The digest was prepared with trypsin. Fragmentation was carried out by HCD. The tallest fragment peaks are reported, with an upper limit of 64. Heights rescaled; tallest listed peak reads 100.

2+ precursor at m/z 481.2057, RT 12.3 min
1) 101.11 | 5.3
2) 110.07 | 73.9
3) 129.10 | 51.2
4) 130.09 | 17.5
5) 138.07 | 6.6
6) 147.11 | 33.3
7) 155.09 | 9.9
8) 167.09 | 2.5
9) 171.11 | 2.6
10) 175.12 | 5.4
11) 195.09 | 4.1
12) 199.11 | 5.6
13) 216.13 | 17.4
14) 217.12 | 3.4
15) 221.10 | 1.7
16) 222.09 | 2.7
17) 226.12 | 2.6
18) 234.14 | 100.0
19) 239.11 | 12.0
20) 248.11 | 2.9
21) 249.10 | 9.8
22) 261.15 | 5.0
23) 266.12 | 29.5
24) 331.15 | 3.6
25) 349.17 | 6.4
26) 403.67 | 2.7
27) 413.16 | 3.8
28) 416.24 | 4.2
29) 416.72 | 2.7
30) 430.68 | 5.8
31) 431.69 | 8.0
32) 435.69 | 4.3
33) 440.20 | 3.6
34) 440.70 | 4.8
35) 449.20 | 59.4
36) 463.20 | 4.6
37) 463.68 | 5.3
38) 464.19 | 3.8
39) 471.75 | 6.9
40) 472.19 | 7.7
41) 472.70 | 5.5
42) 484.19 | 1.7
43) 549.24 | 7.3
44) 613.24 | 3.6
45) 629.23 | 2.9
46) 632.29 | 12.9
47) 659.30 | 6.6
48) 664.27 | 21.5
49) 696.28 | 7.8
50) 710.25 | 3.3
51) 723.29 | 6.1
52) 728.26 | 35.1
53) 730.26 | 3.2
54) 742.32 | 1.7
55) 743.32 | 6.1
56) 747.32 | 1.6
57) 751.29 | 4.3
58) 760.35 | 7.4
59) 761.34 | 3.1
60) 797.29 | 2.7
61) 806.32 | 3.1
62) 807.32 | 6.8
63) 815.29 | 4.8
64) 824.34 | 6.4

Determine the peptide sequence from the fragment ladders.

The precursor ion (m/z 481.2057, charge 2+) has a neutral mass of 960.397 Da.

Start at 19.018 (water plus a proton) and follow the y series from the C-terminus:
y1 147.11: +128.09 = K
y2 234.14: +87.03 = S
y3 349.17: +115.03 = D
y5 549.24: +200.07 = a mass that would fit A + E
y6 696.28: +147.04 = M(+15.99)
y7 824.34: +128.06 = Q
Taking the last y ion from MH+ leaves 137.06 = H

The b ladder begins at 1.007 (a proton) and is read from the N-terminus:
b2 266.12: +265.11 = a mass that would fit H + Q
b3 413.16: +147.04 = M(+15.99)
b4 484.19: +71.03 = A
b5 613.24: +129.05 = E
b6 728.26: +115.02 = D
b7 815.29: +87.03 = S
Last b -> MH+ - H2O (whole peptide): 128.10 = K

The sequence assigned to this spectrum is HQM(ox)AEDSK, and its computed mass is 960.397 Da.

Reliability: secure
Peak identities: 101.11 is immonium K, 110.07 is immonium H, 129.10 is y1-H2O, 130.09 is y1-NH3, 147.11 is y1, 216.13 is y2-H2O, 217.12 is y2-NH3, 234.14 is y2, 248.11 is b2-H2O, 249.10 is b2-NH3, 266.12 is b2, 349.17 is y3, 403.67 is y7-H2O(2+), 413.16 is b3, 449.20 is prec-CH4SO(2+), 484.19 is b4, 549.24 is y5, 613.24 is b5, 632.29 is y6-CH4SO, 664.27 is b6-CH4SO, 696.28 is y6, 710.25 is b6-H2O, 728.26 is b6, 751.29 is b7-CH4SO, 760.35 is y7-CH4SO, 797.29 is b7-H2O, 806.32 is y7-H2O, 807.32 is y7-NH3, 815.29 is b7, 824.34 is y7